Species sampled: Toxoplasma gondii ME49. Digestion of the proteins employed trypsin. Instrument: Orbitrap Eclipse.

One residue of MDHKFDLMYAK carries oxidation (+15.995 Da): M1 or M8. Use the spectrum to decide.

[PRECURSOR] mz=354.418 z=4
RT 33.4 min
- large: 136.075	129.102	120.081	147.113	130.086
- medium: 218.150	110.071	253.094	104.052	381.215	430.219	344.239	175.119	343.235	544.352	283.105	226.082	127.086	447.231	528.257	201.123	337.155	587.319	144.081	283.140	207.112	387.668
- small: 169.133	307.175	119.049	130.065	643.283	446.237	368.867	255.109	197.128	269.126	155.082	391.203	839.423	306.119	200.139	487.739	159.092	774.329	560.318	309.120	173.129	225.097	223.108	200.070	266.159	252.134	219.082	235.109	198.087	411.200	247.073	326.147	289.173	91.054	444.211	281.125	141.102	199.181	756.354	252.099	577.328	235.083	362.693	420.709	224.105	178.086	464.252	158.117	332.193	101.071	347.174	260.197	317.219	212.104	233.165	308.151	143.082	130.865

It is on M8, making the peptide MDHKFDLM[+15.9949]YAK. Localization to M8 is in line with b6^2 at 387.668, y4 at 528.257 and b6 at 774.329; localization to M1 is not.

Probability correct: 0.99
What each peak is: {"136.075": "imm Y", "129.102": "y1-H2O", "120.081": "imm F", "147.113": "y1", "130.086": "y1-NH3", "218.150": "y2", "110.071": "imm H", "253.094": "int. DH", "104.052": "imm M", "381.215": "y3", "528.257": "y4", "201.123": "y2-NH3", "207.112": "int. YA-CO", "387.668": "b6^2", "200.139": "y2-H2O", "774.329": "b6", "225.097": "int. DH-CO", "219.082": "a2", "235.109": "int. YA", "247.073": "b2", "444.211": "b7^2", "756.354": "y6", "464.252": "y4-CH4SO"}